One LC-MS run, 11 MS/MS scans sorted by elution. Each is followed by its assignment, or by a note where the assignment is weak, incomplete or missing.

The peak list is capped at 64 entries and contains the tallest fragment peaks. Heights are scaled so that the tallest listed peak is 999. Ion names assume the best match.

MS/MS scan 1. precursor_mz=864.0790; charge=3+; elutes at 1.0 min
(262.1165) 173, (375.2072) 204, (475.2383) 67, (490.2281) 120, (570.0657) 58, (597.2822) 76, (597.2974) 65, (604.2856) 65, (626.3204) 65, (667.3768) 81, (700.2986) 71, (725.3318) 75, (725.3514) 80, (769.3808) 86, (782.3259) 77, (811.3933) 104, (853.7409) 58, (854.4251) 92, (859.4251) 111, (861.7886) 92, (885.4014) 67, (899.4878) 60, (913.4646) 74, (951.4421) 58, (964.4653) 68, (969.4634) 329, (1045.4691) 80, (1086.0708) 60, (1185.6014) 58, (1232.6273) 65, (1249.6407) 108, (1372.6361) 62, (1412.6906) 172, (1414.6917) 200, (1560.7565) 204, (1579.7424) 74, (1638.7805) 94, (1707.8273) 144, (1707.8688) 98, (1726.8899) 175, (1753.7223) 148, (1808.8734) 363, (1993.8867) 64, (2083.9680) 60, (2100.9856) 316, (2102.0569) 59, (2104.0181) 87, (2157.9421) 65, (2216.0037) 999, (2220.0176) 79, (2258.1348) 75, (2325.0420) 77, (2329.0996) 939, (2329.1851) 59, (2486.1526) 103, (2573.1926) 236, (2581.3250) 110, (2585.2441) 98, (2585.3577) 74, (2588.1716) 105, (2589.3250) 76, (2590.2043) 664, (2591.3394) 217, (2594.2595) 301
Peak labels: y3 +WNR at 475.2383 | y4 +E at 604.2856 | y6 +IH at 854.4251 | y12 at 1560.7565 | y13 +F at 1707.8273 | y14 +T at 1808.8734 | y15^2 +E at 969.4634 | y16 +Y at 2100.9856 | y17 +D at 2216.0037 | y18 +I at 2329.0996 | b2 +NF at 262.1165 | b3 +I at 375.2072 | b4 +D at 490.2281 | b6 +YE at 782.3259 | y10-18 at 1232.6273 | y16-17 at 2083.9680 | precursor at 2590.2043
Candidates:
1. NFIDYETFFYPLDAIHEWNR, 99%
Molecular formula: C124H164N28O34 | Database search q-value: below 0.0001 | Residues the ladder does not order: N1-F2, F9-A14, I15-H16, W18-R20

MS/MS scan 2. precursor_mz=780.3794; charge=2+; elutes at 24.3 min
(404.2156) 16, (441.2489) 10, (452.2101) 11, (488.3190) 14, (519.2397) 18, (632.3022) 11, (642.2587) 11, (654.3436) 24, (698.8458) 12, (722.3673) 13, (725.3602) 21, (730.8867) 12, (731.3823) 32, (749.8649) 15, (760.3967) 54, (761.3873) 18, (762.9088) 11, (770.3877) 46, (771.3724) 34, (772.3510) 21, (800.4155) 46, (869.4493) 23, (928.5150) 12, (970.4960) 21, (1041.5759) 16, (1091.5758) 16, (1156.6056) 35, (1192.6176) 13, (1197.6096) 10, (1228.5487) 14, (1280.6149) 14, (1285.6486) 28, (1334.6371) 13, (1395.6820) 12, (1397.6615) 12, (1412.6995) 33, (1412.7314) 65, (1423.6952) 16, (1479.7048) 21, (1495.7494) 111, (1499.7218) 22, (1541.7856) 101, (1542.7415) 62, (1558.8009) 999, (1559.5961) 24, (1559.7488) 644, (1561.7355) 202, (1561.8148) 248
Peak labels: y4 at 488.3190 | y7 +HED at 869.4493 | y8 +T at 970.4960 | y10 +NI at 1197.6096 | y12 +NT at 1412.6995 | y12-17 at 1395.6820 | precursor-18^2 at 771.3724 | precursor at 1559.7488
Candidates:
1. M[Oxidation]NTNITHEDIVTR, 90%
Molecular formula: C63H106N20O24S | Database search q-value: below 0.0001 | Protein: NifU family protein (D1631_07335, A0A3M7TFJ0) | Residues the ladder does not order: N2-T3, N4-I5, H7-D9, I10-R13

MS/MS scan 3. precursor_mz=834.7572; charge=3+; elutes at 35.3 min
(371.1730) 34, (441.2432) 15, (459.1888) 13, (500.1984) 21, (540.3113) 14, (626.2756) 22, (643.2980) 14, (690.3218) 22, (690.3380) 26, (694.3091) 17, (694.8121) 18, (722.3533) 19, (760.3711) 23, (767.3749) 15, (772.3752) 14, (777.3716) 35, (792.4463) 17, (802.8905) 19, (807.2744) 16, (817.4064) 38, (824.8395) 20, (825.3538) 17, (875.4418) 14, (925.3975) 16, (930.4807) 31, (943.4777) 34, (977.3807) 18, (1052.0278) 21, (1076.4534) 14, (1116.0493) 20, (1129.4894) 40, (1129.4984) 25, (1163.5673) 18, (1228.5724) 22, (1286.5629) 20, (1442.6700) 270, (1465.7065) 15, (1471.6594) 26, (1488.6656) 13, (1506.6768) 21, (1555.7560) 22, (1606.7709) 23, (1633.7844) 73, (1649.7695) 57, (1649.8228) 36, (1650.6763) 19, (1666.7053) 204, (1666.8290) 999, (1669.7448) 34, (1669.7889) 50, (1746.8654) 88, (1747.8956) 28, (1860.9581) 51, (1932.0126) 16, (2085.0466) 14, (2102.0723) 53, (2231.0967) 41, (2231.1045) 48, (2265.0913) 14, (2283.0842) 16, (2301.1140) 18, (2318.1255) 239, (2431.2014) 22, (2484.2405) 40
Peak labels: y10 at 1163.5673 | y13^2 +ENI at 760.3711 | y14 +N at 1633.7844 | y15 +L at 1746.8654 | y16^2 +L at 930.4807 | y19 +GNA at 2102.0723 | y20 +E at 2231.0967 | y20^2 at 1116.0493 | y21 +S at 2318.1255 | y22 +I at 2431.2014 | b7 at 643.2980 | y19-17 at 2085.0466 | y21-17 at 2301.1140 | b7-17 at 626.2756
Candidates:
1. AISEGNALLNENISDSYKAEVHK, 90%
Molecular formula: C107H172N30O39 | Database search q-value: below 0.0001 | Protein: Outer membrane protein assembly factor BamD (bamD, A0A3M7TGE9) | Residues the ladder does not order: G5-A7, E11-I13, S14-K23

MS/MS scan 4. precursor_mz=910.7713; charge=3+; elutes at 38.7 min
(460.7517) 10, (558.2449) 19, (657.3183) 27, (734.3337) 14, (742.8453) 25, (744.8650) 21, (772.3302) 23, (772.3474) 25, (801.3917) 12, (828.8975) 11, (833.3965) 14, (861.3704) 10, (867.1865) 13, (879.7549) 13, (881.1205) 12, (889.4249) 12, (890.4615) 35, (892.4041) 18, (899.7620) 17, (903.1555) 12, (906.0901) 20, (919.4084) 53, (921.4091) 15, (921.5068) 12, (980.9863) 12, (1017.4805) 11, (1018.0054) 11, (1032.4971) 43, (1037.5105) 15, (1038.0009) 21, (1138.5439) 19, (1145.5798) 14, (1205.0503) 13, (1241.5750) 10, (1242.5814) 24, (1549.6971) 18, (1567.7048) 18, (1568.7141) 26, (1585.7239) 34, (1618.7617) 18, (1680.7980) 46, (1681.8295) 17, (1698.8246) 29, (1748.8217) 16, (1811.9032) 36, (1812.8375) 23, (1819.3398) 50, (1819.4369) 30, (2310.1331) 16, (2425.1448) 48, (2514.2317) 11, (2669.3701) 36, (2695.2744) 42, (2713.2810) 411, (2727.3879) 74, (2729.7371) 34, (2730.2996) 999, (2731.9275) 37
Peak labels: y4 at 558.2449 | y5 +V at 657.3183 | y6 +D at 772.3474 | y7 +F at 919.4084 | y8 +I at 1032.4971 | y9 +L at 1145.5798 | y12^2 +NQT at 744.8650 | b10 at 1242.5814 | b12^2 +NQ at 742.8453 | b13 +T at 1585.7239 | b14 +L at 1698.8246 | b15 +I at 1811.9032 | b17^2 +FD at 1037.5105 | b19 +VH at 2310.1331 | b20 +D at 2425.1448 | b12-17^2 at 734.3337 | b13-18 at 1567.7048 | b13-17 at 1568.7141 | b14-18 at 1680.7980 | precursor at 2730.2996
Candidates:
1. QSIEHDKQFENQTLIFDVHDMR, 90%
Molecular formula: C118H180N34O39S | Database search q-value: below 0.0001 | Residues the ladder does not order: Q1-E10, N11-Q12, M21-R22

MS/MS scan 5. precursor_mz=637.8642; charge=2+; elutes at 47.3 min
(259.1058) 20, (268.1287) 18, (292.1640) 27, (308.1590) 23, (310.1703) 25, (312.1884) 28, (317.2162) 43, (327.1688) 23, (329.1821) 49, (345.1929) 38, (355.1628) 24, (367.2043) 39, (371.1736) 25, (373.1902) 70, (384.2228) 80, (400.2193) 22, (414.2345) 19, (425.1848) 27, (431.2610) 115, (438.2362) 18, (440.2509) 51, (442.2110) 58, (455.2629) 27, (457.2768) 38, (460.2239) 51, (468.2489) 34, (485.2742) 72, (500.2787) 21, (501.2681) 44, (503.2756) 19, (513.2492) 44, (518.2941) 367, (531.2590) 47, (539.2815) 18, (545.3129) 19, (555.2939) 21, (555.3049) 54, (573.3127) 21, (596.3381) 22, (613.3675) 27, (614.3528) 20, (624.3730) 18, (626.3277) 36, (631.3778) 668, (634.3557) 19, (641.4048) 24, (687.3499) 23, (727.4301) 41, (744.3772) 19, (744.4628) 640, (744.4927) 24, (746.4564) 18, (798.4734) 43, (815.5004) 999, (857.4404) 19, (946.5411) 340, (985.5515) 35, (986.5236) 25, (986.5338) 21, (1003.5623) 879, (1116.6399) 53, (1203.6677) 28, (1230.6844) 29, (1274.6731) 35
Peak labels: y3 +GLK at 317.2162 | y4 +N at 431.2610 | y5 +S at 518.2941 | y6 +L at 631.3778 | y7 +I at 744.4628 | y8 +A at 815.5004 | y9 +M at 946.5411 | y10 +G at 1003.5623 | y11 +L at 1116.6399 | y12 +S at 1203.6677 | b4 at 329.1821 | b5 +M at 460.2239 | b6 +A at 531.2590 | y4-17 at 414.2345 | y5-18 at 500.2787 | y5-17 at 501.2681 | y6-18 at 613.3675 | y6-17 at 614.3528 | y7-17 at 727.4301 | y8-17 at 798.4734 | y10-18 at 985.5515 | y10-17 at 986.5338 | b5-18 at 442.2110 | b6-18 at 513.2492 | b7-18 at 626.3277 | int SNG at 259.1058 | int LGMA at 373.1902
Candidates:
1. ASLGMAILSNGLK, 99%
Molecular formula: C55H99N15O17S | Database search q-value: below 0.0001 | Protein: Uncharacterized protein (D1632_05550, A0A3M7LFU7) | Residues the ladder does not order: G11-K13

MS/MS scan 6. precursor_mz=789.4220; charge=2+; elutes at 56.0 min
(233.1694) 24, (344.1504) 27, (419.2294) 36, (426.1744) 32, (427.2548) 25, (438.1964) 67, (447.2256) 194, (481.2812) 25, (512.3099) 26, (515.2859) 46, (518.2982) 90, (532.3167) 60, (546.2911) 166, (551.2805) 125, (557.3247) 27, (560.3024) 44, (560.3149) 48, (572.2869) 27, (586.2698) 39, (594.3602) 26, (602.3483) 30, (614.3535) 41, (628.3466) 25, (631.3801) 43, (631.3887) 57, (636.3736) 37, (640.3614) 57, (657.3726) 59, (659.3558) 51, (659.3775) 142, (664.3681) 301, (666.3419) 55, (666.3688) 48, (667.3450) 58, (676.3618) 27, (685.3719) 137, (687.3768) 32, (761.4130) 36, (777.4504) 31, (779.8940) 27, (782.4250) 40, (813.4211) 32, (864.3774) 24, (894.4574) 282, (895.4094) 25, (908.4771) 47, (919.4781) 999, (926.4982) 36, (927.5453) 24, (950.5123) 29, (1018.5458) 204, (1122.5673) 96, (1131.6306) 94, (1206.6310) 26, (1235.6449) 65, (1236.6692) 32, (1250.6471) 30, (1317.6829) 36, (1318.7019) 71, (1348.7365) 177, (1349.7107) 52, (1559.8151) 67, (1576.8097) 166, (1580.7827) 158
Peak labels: y4 at 602.3483 | y5 +G at 659.3558 | y8 +VPY at 1018.5458 | y9 +L at 1131.6306 | y11 +GE at 1317.6829 | b4 at 447.2256 | b5 +L at 560.3024 | b6 +V at 659.3775 | b8 +PY at 919.4781 | a2 at 233.1694 | a4 at 419.2294 | a6 at 631.3801
Candidates:
1. IFGELVPYGQIWR, 90%
Molecular formula: C77H112N18O18 | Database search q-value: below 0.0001 | Residues the ladder does not order: I1-F2, G3-E4, P7-Y8, Q10-R13

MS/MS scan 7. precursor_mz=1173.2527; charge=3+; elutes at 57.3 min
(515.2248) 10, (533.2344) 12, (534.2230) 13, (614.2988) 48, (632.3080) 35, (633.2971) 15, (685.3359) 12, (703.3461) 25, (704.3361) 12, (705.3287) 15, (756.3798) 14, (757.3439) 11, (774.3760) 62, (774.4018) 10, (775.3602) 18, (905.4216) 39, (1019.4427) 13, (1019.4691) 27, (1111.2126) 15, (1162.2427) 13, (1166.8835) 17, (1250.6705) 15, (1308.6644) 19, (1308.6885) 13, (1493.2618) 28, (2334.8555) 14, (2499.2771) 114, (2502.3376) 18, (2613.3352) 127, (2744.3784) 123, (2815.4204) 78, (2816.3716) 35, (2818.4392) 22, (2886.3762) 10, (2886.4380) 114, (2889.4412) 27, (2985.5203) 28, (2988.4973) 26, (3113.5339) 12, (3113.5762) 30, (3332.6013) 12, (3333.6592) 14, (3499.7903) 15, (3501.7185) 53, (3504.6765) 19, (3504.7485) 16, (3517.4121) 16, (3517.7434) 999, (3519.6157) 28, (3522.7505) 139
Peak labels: y22 at 2499.2771 | y23 +N at 2613.3352 | y24 +M at 2744.3784 | y25 +A at 2815.4204 | y26 +A at 2886.4380 | y27 +V at 2985.5203 | y27^2 at 1493.2618 | y28 +Q at 3113.5762 | b5 at 533.2344 | b6 +V at 632.3080 | b7 +A at 703.3461 | b8 +A at 774.3760 | b9 +M at 905.4216 | b10 +N at 1019.4691 | b5-18 at 515.2248 | b6-18 at 614.2988 | b7-18 at 685.3359 | b8-18 at 756.3798 | precursor at 3517.7434
Candidates:
1. SVSMQVAAMNPIALDETAVSQETIDKELEIER, 60%

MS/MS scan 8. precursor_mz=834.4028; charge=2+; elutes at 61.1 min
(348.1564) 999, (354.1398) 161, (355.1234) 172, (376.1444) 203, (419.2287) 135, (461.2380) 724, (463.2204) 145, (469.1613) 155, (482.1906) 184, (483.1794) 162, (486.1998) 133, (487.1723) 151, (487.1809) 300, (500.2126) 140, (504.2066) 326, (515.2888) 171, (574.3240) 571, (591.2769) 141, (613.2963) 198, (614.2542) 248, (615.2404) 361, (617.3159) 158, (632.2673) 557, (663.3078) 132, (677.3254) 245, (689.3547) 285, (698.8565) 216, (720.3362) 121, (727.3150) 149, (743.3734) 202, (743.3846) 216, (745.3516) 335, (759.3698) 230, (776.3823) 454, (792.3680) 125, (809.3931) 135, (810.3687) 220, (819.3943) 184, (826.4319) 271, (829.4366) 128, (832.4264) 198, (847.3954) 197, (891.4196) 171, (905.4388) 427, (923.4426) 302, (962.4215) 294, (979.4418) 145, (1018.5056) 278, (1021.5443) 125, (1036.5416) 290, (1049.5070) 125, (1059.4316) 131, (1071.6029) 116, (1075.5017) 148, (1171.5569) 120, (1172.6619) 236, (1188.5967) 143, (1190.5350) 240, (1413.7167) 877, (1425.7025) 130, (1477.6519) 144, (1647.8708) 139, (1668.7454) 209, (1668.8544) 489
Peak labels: y3 +NEN at 376.1444 | y4 +Q at 504.2066 | y5 +Q at 632.2673 | y6 +L at 745.3516 | y8 +SF at 979.4418 | b3 +AFE at 348.1564 | b4 +I at 461.2380 | b5 +I at 574.3240 | b6 +D at 689.3547 | b7 +S at 776.3823 | b8 +F at 923.4426 | b9 +L at 1036.5416 | y4-18 at 486.1998 | y4-17 at 487.1809 | y5-18 at 614.2542 | y5-17 at 615.2404 | y8-17 at 962.4215 | y10-17 at 1190.5350 | b8-18 at 905.4388 | b9-18 at 1018.5056 | int IDSF at 463.2204 | int QQNE at 500.2126
Candidates:
1. AFEIIDSFLQQNEN, 99%
Molecular formula: C74H110N18O26 | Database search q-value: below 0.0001 | Protein: DUF2007 domain-containing protein (D1631_10635, A0A3M7LET1) | Residues the ladder does not order: A1-E3, N12-N14

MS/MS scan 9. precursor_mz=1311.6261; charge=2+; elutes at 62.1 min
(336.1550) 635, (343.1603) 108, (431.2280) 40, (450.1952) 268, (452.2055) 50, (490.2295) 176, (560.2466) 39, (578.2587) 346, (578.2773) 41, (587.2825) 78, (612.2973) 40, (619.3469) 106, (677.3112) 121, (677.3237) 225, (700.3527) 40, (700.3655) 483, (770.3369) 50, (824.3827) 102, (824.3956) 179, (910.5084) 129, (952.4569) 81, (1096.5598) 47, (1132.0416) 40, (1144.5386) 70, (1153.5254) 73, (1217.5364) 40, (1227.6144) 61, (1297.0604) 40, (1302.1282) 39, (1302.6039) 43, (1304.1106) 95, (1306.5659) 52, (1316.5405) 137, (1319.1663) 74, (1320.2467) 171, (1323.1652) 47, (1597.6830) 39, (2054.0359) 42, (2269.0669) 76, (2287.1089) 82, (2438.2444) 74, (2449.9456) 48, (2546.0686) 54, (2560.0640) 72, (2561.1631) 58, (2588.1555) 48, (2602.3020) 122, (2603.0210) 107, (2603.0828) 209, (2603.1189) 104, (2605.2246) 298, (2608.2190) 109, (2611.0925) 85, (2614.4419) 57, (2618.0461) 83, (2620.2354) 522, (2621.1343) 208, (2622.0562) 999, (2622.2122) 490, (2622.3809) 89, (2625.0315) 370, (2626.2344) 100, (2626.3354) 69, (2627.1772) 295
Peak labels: y3 +PGY at 336.1550 | y4 +N at 450.1952 | y5 +Q at 578.2587 | y6 +V at 677.3237 | y7 +F at 824.3956 | y9 +GA at 952.4569 | y11 +SN at 1153.5254 | y15 at 1597.6830 | b3 +NEV at 343.1603 | b4 +F at 490.2295 | b5 +P at 587.2825 | b6 +I at 700.3655 | b8 +PL at 910.5084 | b10 +DA at 1096.5598 | b11 +M at 1227.6144 | b21 at 2287.1089 | b21-18 at 2269.0669 | precursor-18^2 at 1302.6039 | precursor at 2622.2122
Candidates:
1. NEVFPIPLDAMNQSNGAFVQNPGY, 99%
Molecular formula: C117H172N30O37S | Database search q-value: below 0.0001 | Protein: RagB/SusD family nutrient uptake outer membrane protein (D1632_13010, A0A3M7L919) | Residues the ladder does not order: N1-V3, P7-L8, N12-Q13, S14-N15, G16-A17, P22-Y24

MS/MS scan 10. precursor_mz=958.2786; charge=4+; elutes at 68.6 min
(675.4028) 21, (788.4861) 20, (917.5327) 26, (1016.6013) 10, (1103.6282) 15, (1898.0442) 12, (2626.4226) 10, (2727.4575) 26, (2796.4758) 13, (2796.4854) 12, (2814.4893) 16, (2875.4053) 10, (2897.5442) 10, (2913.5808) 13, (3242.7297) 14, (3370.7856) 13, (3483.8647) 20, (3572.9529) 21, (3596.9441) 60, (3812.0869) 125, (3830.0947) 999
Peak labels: y6 at 675.4028 | y7 +I at 788.4861 | y8 +E at 917.5327 | y9 +V at 1016.6013 | y10 +S at 1103.6282 | y33 at 3572.9529 | b24 at 2626.4226 | b25 +T at 2727.4575 | b26 +S at 2814.4893 | b27 +V at 2913.5808 | b30 +EIS at 3242.7297 | b31 +Q at 3370.7856 | b32 +L at 3483.8647 | b33 +L at 3596.9441 | b26-18 at 2796.4758 | precursor at 3830.0947
Candidates:
1. EKYNAVIEEVEKLTAEGRPVLVGTTSVEISQLLSK, 90%
Molecular formula: C169H285N43O57 | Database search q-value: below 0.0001 | Protein: Protein translocase subunit SecA (secA, A0A3M7TCD5) | Residues the ladder does not order: E1-K2, Y3-T24, S34-K35

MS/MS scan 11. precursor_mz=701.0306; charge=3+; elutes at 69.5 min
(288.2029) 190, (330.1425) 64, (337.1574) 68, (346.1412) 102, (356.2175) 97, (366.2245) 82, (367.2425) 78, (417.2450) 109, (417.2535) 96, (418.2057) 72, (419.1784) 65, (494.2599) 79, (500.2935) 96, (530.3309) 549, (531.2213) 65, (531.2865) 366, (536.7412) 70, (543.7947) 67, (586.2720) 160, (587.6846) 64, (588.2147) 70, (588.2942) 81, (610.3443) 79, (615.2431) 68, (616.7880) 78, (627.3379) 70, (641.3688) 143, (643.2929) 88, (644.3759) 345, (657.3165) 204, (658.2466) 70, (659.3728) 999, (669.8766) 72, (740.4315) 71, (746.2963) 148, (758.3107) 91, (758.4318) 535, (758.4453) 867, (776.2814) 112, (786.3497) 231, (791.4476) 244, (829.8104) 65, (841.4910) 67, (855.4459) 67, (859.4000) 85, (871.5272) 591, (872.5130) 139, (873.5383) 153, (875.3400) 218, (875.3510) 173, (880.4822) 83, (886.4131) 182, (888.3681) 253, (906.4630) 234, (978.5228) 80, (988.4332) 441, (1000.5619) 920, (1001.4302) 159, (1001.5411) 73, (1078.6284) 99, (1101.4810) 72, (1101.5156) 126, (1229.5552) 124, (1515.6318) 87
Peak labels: y2 +LR at 288.2029 | y3 +E at 417.2450 | y4 +L at 530.3309 | y5 +E at 659.3728 | y6 +V at 758.4453 | y7 +L at 871.5272 | y8 +E at 1000.5619 | b3 +VDM at 346.1412 | b7 at 746.2963 | b8 +E at 875.3400 | b9 +L at 988.4332 | b10 +L at 1101.5156 | y5-18 at 641.3688 | y6-18 at 740.4315 | y11-17^2 at 669.8766 | int ELL at 356.2175
Candidates:
1. VDMVDDAELLELVELELR, 99%
Molecular formula: C91H153N21O33S | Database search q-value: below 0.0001 | Protein: Elongation factor Tu (tuf, A0A3M7TJ53) | Residues the ladder does not order: V1-M3, V4-A7, L17-R18
Probably mixed in: AGVATVLQSALNADFILNER/3 at m/z 701.38, with y3 at 418.2057 | y4 at 531.2865 | y5 at 644.3759 | y7 at 906.4630

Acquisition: Organism(s): Chryseobacterium nematophagum. Experimental condition: material: culture supernatant (secreted proteins); time: overnight culture; extract: TCA precipitation. The protease used was trypsin. The experiment used timsTOF HT as its mass spectrometer.